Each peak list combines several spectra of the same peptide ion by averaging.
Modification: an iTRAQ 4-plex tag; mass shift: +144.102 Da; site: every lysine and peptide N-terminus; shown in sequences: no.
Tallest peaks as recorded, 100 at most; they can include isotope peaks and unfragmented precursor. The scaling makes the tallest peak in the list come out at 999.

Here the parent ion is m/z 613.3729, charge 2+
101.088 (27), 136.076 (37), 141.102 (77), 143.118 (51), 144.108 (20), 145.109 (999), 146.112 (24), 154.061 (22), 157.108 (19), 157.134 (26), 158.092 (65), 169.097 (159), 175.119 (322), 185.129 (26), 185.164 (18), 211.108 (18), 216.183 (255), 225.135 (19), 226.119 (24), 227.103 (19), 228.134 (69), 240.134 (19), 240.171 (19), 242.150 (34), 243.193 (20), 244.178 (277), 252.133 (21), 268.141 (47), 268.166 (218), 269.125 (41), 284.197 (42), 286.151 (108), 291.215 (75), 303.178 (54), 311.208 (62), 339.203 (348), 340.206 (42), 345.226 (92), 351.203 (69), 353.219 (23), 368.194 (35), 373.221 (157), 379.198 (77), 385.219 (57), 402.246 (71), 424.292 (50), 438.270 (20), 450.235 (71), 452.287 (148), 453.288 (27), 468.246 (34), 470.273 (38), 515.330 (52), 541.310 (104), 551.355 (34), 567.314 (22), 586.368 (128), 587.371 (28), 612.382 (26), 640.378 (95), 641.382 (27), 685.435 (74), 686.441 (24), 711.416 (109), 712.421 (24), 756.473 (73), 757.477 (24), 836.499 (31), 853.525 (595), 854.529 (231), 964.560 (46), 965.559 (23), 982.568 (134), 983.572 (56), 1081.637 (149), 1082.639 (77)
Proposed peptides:
1. VEPAVAIVQR: 99%
Mods: only the fixed ones
Molecular formula: C52[13C]3H96N15[15N]O15
Intensity explained: 83%
Bond coverage: 9 of 9
Protein match: Ferredoxin-dependent glutamate synthase 1, chloroplastic/mitochondrial (GLU1, Q9ZNZ7)
Protein positions: 961-970
Protein's organism: Arabidopsis thaliana
Order not shown by the fragments: none
Peak assignments: 175.12 y1 +R, 303.18 y2 +Q, 402.25 y3 +V, 515.33 y4 +I, 586.37 y5 +A, 685.44 y6 +V, 756.47 y7 +A, 853.53 y8 +P, 982.57 y9 +E, 244.18 b1 +V, 373.22 b2 +E, 470.27 b3 +P, 541.31 b4 +A, 640.38 b5 +V, 711.42 b6 +A, 157.11 y1-H2O, 158.09 y1-NH3, 286.15 y2-NH3, 385.22 y3-NH3, 836.50 y8-NH3, 964.56 y9-H2O, 216.18 a1, 345.23 a2, 612.38 a5, 141.10 int. PA-CO, 157.13 int. AI-CO, 169.10 int. PA, 185.13 int. AI, 227.10 int. EP, 228.13 int. VQ, 242.15 int. AVA, 268.17 int. PAV, 284.20 int. VAI, 339.20 int. PAVA, 452.29 int. PAVAI, 551.36 int. PAVAIV, 145.11 intact tag, 146.11 intact tag 13C, 340.21 int. PAVA 13C, 453.29 int. PAVAI 13C, 587.37 y5 13C, 641.38 b5 13C, 686.44 y6 13C, 712.42 b6 13C, 757.48 y7 13C, 854.53 y8 13C, 965.56 y9-H2O 13C, 983.57 y9 13C

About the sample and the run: Source species: Arabidopsis thaliana. The fragmentation method was HCD.